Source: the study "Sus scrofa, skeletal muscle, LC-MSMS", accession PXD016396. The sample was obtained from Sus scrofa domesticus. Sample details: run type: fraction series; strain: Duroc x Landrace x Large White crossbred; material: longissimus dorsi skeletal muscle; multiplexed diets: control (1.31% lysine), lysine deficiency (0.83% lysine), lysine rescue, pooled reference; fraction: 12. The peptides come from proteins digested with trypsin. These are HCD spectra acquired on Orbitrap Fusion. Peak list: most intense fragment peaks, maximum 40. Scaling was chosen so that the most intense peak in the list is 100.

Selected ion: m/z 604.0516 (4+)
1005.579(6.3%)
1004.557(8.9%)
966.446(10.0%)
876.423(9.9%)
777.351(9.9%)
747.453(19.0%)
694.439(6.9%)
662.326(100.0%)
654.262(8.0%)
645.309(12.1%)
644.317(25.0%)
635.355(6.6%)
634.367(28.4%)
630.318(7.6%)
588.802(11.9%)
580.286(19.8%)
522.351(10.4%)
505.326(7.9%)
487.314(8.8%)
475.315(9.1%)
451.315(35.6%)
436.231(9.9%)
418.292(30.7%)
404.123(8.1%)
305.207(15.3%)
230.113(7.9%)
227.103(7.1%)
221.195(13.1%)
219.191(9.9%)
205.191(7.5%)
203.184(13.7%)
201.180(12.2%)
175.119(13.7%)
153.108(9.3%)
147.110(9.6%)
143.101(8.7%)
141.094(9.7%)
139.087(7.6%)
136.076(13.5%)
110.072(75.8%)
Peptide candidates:
1. [+304.2054]-LSELHC[+57.0215]DQLHVDPENFR (0.99)
Mods: an iTRAQ 8-plex tag on the N-terminus and carbamidomethylation on C6
Chemical formula: C97[13C]7H161N30[15N]O33S
Mass error: -1.1 ppm
Matched intensity: 60%
Backbone bonds with an ion: 11 of 16
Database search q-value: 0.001
Neutral mass: 2412.177 Da
Assigned peaks: {"175.12": "y1 +R", "436.23": "y3 +NF", "662.33": "y5 +PE", "777.35": "y6 +D", "876.42": "y7 +V", "418.29": "b1 +[+304.2054]-L", "505.33": "b2 +S", "634.37": "b3 +E", "747.45": "b4 +L", "580.29": "b7^2+ +HC[+57.0215]D", "644.32": "b8^2+ +Q", "645.31": "y5-17", "487.31": "b2-18", "227.10": "int. PE", "404.12": "int. C[+57.0215]DQ", "110.07": "Imm-H"}